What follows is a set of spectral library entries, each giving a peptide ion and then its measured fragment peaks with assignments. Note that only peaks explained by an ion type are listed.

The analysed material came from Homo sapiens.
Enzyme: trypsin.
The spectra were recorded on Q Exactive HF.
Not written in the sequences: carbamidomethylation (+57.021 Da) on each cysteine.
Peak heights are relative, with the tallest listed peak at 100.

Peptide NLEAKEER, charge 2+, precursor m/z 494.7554
102.0551 , 9 = E immonium / 175.1192 , 39 = y1+ / 200.1396 , 100 = a2+ / 228.1336 , 32 = b2+ / 304.1633 , 23 = y2+ /
372.1884 , 29 = y6-H2O++ / 433.2035 , 11 = y3+ / 437.7369 , 31 = y7++ / 486.2477 , 12 = precursor-NH3++ / 561.2991 , 11 = y4+ /
632.3380 , 52 = y5+ / 743.3676 , 8 = y6-H2O+ / 761.3784 , 95 = y6+
Estimated confidence: firm

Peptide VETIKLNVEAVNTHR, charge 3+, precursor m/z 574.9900
102.0554 , 30 = E immonium / 110.0718 , 29 = H immonium / 175.1200 , 56 = y1+ / 201.1238 , 100 = a2+ / 229.1187 , 49 = b2+ /
527.2699 , 33 = y4+ / 626.3380 , 35 = y5+ / 640.8638 , 13 = y11++ / 697.3663 , 71 = y6+ / 826.4147 , 40 = y7+ /
1039.5228 , 15 = y9+ / 1152.6166 , 15 = y10+
Estimated confidence: firm